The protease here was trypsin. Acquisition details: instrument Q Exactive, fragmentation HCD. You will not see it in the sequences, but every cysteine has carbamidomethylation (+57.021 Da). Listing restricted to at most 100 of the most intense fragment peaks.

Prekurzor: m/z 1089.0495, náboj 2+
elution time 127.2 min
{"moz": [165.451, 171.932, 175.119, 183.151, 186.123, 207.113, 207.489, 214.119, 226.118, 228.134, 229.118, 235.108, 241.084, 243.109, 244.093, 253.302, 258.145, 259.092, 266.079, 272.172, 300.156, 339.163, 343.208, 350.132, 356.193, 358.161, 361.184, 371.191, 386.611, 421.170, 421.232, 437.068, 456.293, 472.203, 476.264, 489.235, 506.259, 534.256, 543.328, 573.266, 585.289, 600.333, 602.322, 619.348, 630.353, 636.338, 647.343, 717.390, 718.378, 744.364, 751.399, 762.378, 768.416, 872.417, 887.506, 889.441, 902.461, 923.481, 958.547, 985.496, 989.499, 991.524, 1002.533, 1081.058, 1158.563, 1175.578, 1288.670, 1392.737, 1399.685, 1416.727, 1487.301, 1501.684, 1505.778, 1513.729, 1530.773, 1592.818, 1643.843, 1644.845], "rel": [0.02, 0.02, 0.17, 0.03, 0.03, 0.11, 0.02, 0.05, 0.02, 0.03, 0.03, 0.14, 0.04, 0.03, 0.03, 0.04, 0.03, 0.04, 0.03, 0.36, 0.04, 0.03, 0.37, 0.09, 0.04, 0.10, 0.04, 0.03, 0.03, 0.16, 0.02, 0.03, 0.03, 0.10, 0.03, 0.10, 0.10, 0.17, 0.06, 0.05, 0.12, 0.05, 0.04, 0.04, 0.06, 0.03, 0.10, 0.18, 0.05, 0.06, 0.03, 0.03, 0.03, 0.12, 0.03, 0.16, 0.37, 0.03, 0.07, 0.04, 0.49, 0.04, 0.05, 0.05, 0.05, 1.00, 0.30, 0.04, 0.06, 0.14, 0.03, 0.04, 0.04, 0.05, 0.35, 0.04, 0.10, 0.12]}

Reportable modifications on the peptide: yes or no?
No, none.

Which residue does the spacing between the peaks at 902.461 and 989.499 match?
For a gap of 87.038, the match is serine (S), with residue mass 87.032.

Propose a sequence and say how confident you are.
1. AYADLLNQIWSGQSSSIAPR (99%)

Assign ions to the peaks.
- 175.119: y1
- 207.113: a2
- 228.134: int. LN
- 229.118: int. DL
- 235.108: b2
- 243.109: int. NQ
- 272.172: y2
- 300.156: int. ADL
- 343.208: y3
- 350.132: int. YAD
- 356.193: int. LNQ
- 421.170: b4
- 456.293: y4
- 506.259: a5
- 534.256: b5
- 543.328: y5
- 619.348: a6
- 630.353: y6
- 647.343: b6
- 717.390: y7
- 744.364: b7-NH3
- 872.417: b8-NH3
- 889.441: b8
- 902.461: y9
- 985.496: b9-NH3
- 989.499: y10
- 1002.533: b9
- 1158.563: y11-NH3
- 1175.578: y11
- 1288.670: y12
- 1399.685: y13-NH3
- 1416.727: y13
- 1513.729: y14-NH3
- 1530.773: y14
- 1643.843: y15
- 1644.845: y15 13C